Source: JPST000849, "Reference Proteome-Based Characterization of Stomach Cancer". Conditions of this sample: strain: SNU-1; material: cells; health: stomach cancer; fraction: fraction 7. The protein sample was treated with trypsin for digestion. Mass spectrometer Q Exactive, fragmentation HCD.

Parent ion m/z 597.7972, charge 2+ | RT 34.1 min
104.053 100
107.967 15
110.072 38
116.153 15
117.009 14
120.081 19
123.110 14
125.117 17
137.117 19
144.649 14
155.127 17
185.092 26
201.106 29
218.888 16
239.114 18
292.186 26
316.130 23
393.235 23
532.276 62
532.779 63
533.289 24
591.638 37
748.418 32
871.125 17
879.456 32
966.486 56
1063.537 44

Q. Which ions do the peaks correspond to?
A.
- 104.053: imm M
- 532.779: y9^2 iso1
- 532.276: y9^2
- 966.486: y8
- 1063.537: y9
- 110.072: imm H
- 879.456: y7
- 748.418: y6
- 201.106: a2
- 292.186: y2
- 185.092: int(PS)
- 393.235: y3
- 316.130: b3
- 137.117: y1-H2O
- 239.114: int(TH)
- 155.127: y1

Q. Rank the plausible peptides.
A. MPSMNIQTHK(+8)
Confidence: confident, 99%
Close rivals: none close

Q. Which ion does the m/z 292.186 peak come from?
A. Peak m/z 292.186 -> y2: the last 2 residues (HK), charge 1+.

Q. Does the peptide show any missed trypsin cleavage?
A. No, none.

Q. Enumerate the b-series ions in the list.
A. b3.

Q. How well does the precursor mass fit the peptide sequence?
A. Theory gives m/z 597.7961; the error is then +1.8 ppm.